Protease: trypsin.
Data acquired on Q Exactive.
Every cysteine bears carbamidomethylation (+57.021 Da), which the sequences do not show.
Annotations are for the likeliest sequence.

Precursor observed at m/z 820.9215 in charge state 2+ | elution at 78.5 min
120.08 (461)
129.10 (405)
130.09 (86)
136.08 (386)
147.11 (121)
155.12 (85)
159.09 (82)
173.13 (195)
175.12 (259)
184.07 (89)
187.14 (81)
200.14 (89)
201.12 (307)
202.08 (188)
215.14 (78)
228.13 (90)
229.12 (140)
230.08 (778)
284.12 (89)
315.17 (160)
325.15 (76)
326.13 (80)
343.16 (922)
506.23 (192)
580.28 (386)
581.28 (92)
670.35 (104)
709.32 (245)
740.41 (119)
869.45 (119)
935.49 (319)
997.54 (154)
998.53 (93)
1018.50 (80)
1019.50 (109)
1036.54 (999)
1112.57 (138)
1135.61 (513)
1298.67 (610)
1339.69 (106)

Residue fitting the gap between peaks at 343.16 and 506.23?
The separation is 163.07, consistent with tyrosine (Y) at residue mass 163.06.

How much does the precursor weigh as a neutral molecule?
(m/z − 1.00728) × 2 = 1639.828 Da.

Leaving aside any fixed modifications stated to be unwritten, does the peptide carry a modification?
The answer is no.

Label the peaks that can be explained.
175.12: y1; 580.28: y5; 709.32: y6; 935.49: y8; 1036.54: y9; 1135.61: y10; 1298.67: y11; 230.08: b2; 343.16: b3; 506.23: b4; 325.15: b3-H2O; 326.13: b3-NH3; 202.08: a2; 315.17: a3; 173.13: VT-CO internal; 187.14: TI-CO internal; 201.12: VT internal; 215.14: TI internal; 229.12: DI internal; 120.08: imm F; 136.08: imm Y

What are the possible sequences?
NDIYVTIIEGNFSR - 99%